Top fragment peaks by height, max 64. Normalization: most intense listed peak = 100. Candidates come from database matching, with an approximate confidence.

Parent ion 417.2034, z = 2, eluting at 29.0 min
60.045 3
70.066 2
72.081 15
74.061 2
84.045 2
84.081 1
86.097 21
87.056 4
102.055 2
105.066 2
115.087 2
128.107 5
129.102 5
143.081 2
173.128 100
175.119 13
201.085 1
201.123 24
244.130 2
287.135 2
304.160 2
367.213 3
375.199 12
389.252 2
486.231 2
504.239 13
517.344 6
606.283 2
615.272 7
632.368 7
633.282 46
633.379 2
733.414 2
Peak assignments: {"y1": 175.119, "y2": 304.160, "y3": 375.199, "y4": 504.239, "y5": 633.282, "b2": 201.123, "y2-17": 287.135, "y4-18": 486.231, "y5-18": 615.272, "a1": 60.045, "a2": 173.128, "internal EA": 201.085, "imm. E-18": 84.045, "imm. L/I": 86.097, "imm. E": 102.055}
Hits: {"SIEEAER": "high, 99%"}
PTMs: none | Formula: C33H56N10O15 | Calculated mass: 832.3927 Da | Precursor error: -0.5 ppm | Share of listed intensity explained: 79% | Bond coverage: 5 of 6 | From protein: SRP-independent targeting protein 3 (PHO88, P38264) | Location: 173-179 | Residues the ladder does not order: S1-I2

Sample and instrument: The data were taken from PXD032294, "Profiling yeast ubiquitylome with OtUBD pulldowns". The sample under study is from Saccharomyces cerevisiae. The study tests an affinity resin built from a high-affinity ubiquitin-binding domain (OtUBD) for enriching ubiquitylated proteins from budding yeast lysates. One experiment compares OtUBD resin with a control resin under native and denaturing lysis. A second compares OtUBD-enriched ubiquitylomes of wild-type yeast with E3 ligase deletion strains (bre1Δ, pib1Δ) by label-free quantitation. The enzyme used for digestion was trypsin. Run on Q Exactive.